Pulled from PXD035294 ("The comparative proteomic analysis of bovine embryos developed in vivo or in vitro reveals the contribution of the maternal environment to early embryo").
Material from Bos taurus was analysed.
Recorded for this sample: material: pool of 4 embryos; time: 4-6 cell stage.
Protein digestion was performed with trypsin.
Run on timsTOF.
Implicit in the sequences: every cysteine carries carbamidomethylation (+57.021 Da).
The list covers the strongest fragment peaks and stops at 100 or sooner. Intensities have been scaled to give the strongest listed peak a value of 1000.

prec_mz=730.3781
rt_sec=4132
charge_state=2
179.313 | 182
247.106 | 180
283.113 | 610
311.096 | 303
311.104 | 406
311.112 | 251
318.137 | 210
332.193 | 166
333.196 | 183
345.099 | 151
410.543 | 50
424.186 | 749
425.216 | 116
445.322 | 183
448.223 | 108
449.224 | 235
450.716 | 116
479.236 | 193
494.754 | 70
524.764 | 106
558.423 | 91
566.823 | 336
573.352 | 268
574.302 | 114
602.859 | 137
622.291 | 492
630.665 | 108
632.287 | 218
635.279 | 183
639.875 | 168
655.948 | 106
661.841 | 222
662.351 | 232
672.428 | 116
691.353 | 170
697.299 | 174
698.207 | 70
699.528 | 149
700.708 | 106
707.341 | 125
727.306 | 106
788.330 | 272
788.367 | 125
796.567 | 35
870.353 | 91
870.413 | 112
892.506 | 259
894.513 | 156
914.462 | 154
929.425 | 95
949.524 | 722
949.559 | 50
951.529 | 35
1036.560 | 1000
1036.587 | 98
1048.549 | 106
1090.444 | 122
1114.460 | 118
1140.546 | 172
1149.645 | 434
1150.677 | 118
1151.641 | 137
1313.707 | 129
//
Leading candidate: M(ox)YLSGYGVELAIK
ID confidence: 99%
Modified residues: oxidation on M1
Chemical formula: C67H106N14O20S
Precursor mass error: -0.8 ppm
Backbone bonds with an ion: 6 of 12
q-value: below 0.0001
Protein match: UDP-glucose ceramide glucosyltransferase-like 1 (UGGT2, A0AAA9RVW3)
Residues: 225-237
Organism: Bos taurus
Precursor neutral mass: 1458.742 Da
Fragment assignments: 1036.56 is y10, 424.19 is b3, 949.52 is y9, 283.11 is a2, 1149.65 is y11, 311.10 is b2, 788.33 is b7, 573.35 is y5, 892.51 is y8, 247.11 is b2-CH4SO, 672.43 is y6